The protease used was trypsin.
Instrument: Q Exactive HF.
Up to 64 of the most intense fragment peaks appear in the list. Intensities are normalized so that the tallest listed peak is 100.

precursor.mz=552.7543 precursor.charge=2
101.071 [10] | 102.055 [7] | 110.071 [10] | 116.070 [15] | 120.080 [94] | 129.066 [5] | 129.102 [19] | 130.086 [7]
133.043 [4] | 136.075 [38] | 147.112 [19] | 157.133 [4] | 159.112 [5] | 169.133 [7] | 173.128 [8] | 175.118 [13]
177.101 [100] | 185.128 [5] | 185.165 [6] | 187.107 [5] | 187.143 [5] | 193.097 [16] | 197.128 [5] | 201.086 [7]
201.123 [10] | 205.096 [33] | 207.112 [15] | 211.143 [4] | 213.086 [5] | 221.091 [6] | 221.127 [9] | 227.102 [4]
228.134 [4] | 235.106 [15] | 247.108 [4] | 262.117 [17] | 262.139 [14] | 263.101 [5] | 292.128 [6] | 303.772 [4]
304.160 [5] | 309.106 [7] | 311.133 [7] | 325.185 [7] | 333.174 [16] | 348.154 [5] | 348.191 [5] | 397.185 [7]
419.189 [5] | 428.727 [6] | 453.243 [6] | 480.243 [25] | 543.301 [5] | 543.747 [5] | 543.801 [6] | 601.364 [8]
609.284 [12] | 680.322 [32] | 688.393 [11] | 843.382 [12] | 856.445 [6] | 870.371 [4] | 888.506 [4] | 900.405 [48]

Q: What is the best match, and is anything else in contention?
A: GFGYAEFADK
How sure: confident, 99%

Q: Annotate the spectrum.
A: immonium E = 102.055 | immonium F = 120.080 | y1-H2O = 129.102 | y1-NH3 = 130.086 | immonium Y = 136.075 | y1 = 147.112 | a2 = 177.101 | int(GY-CO) = 193.097 | int(AE) = 201.086 | b2 = 205.096 | int(YA-CO) = 207.112 | int(GY) = 221.091 | int(YA) = 235.106 | b3 = 262.117 | y2 = 262.139 | int(GYA) = 292.128 | y3 = 333.174 | int(AEF) = 348.154 | int(AEFA) = 419.189 | y4 = 480.243 | precursor-H2O++ = 543.747 | y5 = 609.284 | y6 = 680.322 | y8 = 900.405